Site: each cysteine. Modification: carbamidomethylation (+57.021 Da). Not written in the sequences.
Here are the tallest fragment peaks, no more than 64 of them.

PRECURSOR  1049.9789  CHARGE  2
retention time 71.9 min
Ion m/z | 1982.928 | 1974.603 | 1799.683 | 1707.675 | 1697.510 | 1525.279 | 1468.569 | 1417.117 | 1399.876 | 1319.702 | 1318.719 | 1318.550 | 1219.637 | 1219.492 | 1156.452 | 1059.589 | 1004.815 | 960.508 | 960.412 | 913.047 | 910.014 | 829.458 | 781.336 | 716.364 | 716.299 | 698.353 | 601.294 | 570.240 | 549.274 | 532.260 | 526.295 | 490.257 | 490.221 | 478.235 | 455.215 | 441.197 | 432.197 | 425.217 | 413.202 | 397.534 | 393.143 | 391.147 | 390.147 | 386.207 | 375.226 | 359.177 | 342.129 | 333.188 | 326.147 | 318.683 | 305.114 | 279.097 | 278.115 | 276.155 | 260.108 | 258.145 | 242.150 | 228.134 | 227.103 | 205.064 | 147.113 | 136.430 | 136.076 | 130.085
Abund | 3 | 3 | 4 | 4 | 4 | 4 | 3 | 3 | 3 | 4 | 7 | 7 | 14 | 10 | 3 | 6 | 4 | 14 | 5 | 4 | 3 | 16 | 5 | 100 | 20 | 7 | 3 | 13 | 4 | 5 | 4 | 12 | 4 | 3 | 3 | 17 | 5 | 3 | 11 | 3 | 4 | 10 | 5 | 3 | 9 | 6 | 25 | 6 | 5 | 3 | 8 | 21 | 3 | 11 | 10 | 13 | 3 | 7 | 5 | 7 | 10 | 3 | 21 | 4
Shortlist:
  YDLGGAGM(ox)VCVMLPEDVEK (weak)
  YDLGGAGMVCVM(ox)LPEDVEK (weak)
Positional isomers that this scan does not fully resolve.
Protein match: Cytochrome P450 11B1, mitochondrial (CYP11B1, P15538) | Protein positions: 81-99
Interpreted peaks (first sequence):
- 130.085: y1-NH3
- 136.076: imm(Y)
- 147.113: y1
- 258.145: y2-H2O
- 276.155: y2
- 279.097: b2
- 375.226: y3
- 490.257: y4

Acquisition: This sample is of Homo sapiens origin. Experimental condition: clinical group: histologically normal; time: adult; material: adrenal gland; extract: SDS-PAGE gel protein fractionation; method: gel fractionation, LTQ Orbitrap Elite; fraction: 14. The digesting enzyme was trypsin. Fragmentation: HCD.